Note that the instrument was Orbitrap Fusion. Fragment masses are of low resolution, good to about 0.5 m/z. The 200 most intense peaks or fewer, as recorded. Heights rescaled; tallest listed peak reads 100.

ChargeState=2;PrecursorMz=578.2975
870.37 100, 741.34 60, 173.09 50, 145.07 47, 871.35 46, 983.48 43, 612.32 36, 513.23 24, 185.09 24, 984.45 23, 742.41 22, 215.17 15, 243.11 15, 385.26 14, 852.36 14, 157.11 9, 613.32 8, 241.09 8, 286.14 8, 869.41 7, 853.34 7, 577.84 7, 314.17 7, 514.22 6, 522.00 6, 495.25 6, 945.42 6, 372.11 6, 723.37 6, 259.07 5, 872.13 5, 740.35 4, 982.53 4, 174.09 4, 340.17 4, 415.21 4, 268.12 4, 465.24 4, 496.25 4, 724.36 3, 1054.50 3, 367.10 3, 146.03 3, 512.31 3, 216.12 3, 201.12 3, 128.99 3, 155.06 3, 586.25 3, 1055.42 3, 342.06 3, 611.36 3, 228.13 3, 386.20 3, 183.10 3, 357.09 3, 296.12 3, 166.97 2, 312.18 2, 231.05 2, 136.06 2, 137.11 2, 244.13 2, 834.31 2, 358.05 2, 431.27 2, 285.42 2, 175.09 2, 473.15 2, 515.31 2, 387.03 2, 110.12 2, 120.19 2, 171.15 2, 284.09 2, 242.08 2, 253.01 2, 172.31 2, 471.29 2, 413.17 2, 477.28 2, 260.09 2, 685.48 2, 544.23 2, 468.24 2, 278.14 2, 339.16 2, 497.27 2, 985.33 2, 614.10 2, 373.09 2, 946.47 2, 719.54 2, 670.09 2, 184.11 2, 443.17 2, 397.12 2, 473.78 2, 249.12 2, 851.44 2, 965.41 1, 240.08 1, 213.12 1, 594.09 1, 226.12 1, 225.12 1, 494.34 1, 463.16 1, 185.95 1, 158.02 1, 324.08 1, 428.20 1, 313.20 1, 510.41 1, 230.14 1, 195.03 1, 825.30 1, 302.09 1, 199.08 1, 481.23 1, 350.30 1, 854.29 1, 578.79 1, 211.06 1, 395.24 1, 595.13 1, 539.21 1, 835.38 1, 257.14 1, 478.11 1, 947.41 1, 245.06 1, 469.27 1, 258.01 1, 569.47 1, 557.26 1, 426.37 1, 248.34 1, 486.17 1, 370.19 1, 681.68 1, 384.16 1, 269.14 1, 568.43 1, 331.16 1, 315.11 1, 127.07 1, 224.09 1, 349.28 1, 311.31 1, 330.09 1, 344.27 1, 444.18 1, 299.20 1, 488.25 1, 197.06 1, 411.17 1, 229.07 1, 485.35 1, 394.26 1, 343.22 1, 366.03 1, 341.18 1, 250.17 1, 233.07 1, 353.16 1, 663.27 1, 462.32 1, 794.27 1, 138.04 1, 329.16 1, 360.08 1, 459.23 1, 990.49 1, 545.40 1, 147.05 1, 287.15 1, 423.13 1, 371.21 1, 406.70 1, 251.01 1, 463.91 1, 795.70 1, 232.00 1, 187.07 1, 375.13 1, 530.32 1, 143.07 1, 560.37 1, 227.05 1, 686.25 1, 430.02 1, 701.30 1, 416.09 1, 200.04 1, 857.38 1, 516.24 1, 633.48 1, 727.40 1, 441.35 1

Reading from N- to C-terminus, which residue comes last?
R (arginine).

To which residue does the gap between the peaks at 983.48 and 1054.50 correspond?
The two peaks differ by 71.02; this matches alanine (A), residue mass 71.04.

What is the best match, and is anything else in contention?
1) TAIEEVQAER(+10), 0.99

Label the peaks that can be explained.
185.09  y1
314.17  y2
385.26  y3
513.23  y4
612.32  y5
741.34  y6
870.37  y7
983.48  y8
1054.50  y9
173.09  b2
286.14  b3
415.21  b4
296.12  y2-H2O
495.25  y4-H2O
723.37  y6-H2O
852.36  y7-H2O
155.06  b2-H2O
268.12  b3-H2O
145.07  a2
386.20  y3 M+1
416.09  b4 M+1
514.22  y4 M+1
613.32  y5 M+1
742.41  y6 M+1
871.35  y7 M+1
984.45  y8 M+1
1055.42  y9 M+1

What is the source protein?
Prolyl 3-hydroxylase 1 (P3H1, Q32P28), residues 570 to 579.